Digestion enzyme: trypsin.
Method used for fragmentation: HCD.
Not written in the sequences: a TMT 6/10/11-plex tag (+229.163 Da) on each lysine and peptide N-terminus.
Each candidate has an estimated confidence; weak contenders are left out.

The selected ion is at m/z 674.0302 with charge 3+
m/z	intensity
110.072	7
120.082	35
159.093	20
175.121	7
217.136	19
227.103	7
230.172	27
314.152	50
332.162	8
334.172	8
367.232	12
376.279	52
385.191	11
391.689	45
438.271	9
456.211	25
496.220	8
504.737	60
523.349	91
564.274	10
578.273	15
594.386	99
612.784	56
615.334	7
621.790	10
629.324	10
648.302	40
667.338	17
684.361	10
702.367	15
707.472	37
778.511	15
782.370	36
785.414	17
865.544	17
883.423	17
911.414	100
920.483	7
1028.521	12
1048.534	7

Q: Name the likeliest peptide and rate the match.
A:
#1 HANDDEPFSALAFK - 99%

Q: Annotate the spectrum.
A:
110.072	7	H immonium
120.082	35	F immonium
159.093	20	?
175.121	7	?
217.136	19	?
227.103	7	internal EP
230.172	27	whole tag
314.152	50	internal PFS-H2O
332.162	8	internal PFS
334.172	8	b_4^2
367.232	12	b_1
376.279	52	y_1
385.191	11	?
391.689	45	b_5^2
438.271	9	b_2
456.211	25	b_6^2
496.220	8	b_7-NH3^2
504.737	60	b_7^2
523.349	91	y_2
564.274	10	?
578.273	15	b_8^2
594.386	99	y_3
612.784	56	b_9-H2O^2
615.334	7	?
621.790	10	b_9^2
629.324	10	?
648.302	40	b_10-H2O^2
667.338	17	b_4
684.361	10	?
702.367	15	?
707.472	37	y_4
778.511	15	y_5
782.370	36	b_5
785.414	17	?
865.544	17	y_6
883.423	17	a_6
911.414	100	b_6
920.483	7	?
1028.521	12	?
1048.534	7	?

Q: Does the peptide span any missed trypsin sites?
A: Zero missed sites.

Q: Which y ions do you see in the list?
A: y1, y2, y3, y4, y5 and y6.